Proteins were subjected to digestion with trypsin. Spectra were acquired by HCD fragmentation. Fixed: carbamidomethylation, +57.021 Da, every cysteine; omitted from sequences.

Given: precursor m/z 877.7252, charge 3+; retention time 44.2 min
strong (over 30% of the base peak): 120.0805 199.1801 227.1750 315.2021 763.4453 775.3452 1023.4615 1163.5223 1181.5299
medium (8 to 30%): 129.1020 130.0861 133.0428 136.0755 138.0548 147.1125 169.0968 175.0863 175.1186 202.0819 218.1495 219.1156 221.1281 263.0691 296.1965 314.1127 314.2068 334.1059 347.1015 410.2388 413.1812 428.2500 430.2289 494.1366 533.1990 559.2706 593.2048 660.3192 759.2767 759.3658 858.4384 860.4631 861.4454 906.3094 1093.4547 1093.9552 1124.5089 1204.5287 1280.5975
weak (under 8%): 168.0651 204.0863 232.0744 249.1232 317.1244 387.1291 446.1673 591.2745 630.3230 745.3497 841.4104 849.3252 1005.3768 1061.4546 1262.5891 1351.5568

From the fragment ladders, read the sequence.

Precursor m/z = 877.7252, charge = 3+, neutral mass = 2630.154 Da.

y ladder, read from the C-terminal end, beginning with water plus a proton (19.018):
y1 147.1125: +128.0947 = K
y2 218.1495: +71.0370 = A
y3 315.2021: +97.0526 = P
y4 430.2289: +115.0268 = D
y5 559.2706: +129.0417 = E
y6 660.3192: +101.0486 = T
y7 775.3452: +115.0260 = D
y9 1023.4615: +248.1163 = a mass that would fit F + T
y10 1124.5089: +101.0474 = T
y11 1181.5299: +57.0210 = G
y12 1280.5975: +99.0676 = V
Gap from the last y ion to MH+: 1350.56 = a stretch of undetermined residues

Start at 1.007 (a proton) and follow the b series from the N-terminus:
b2 227.1750: +226.1677 = perhaps L/I + L/I
b3 314.2068: +87.0318 = S
b4 428.2500: +114.0432 = N
b? 630.3230: +202.0730 = a mass that would fit A + M, or D + S
b? 759.3658: +129.0428 = E
b? 858.4384: +99.0726 = V
b? 1204.5287: +346.0903 = a mass that would fit C(+57.02) + W
b? 1351.5568: +147.0281 = M(+15.99)

Combined: [226.1677]SN[202.0730]EV[346.0903]M[Oxidation]VGT[248.1163]DTEDPAK. These steps give only the mass of each gap.

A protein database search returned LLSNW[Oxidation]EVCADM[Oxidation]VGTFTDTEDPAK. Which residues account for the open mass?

226.1677: LL, 226.168 by calculation
202.0730: W[Oxidation], 202.074 by calculation
346.0903: C[Carbamidomethyl]AD, 346.095 by calculation
248.1163: FT, 248.116 by calculation
Total: 2630.152 Da calculated, 2630.154 Da from the precursor.

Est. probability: 90%
Marked peaks: 147.1125 (y1) | 218.1495 (y2) | 315.2021 (y3) | 430.2289 (y4) | 559.2706 (y5) | 660.3192 (y6) | 775.3452 (y7) | 1023.4615 (y9) | 1124.5089 (y10) | 1181.5299 (y11) | 591.2745 (y11++) | 1280.5975 (y12) | 227.1750 (b2) | 314.2068 (b3) | 428.2500 (b4) | 630.3230 (b5) | 759.3658 (b6) | 858.4384 (b7) | 1204.5287 (b10) | 1351.5568 (b11) | 129.1020 (y1-H2O) | 130.0861 (y1-NH3) | 1163.5223 (y11-H2O) | 1262.5891 (y12-H2O) | 1093.4547 (y19-H2O++) | 1093.9552 (y19-NH3++) | 296.1965 (b3-H2O) | 410.2388 (b4-H2O) | 841.4104 (b7-NH3) | 199.1801 (a2) | 169.0968 (PA internal) | 202.0819 (SN internal) | 221.1281 (TF-CO internal) | 232.0744 (CA internal) | 249.1232 (TF internal) | 263.0691 (DM[Oxidation] internal) | 317.1244 (NW[Oxidation] internal) | 334.1059 (ADM[Oxidation] internal) | 347.1015 (CAD internal) | 446.1673 (NW[Oxidation]E internal) | 494.1366 (CADM[Oxidation] internal) | 533.1990 (SNW[Oxidation]E internal) | 120.0805 (immonium F) | 133.0428 (immonium C(cam))